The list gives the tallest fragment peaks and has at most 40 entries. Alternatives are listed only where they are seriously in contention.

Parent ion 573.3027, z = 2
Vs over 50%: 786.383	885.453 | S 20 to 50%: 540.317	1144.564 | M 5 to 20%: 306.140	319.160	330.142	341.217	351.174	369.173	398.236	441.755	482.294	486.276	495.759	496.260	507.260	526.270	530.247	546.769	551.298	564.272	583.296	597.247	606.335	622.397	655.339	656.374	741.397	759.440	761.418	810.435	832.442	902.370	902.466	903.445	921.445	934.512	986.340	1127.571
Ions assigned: y3 +PPK (341.217), y4 +G (398.236), y6 +AA (540.317), y7 +D (655.339), y8 +M (786.383), y9 +V (885.453)
Putative IDs:
- FLVMDAAGPPK (confident, 99%)
Theoretical neutral mass: 1144.5951 Da
Cleavages seen: 6 of 10
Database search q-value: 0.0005
From protein: Uroplakin-3b (Upk3b, Q80YF6)
Protein positions: 156-166
Organism: Mus musculus
Precursor neutral mass: 1144.591 Da
Residues whose order the peaks leave open: F1-L2, P9-K11

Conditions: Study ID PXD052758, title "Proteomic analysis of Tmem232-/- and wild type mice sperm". The biological source of the sample is Mus musculus. The sample: material: sperm from caudal epididymis; time: 8 weeks old; multiplexed genotypes: Tmem232 knockout and wild type. The proteins had been digested by trypsin. Acquired on timsTOF Pro. The software merged each recognised isotope cluster into one peak at charge 1.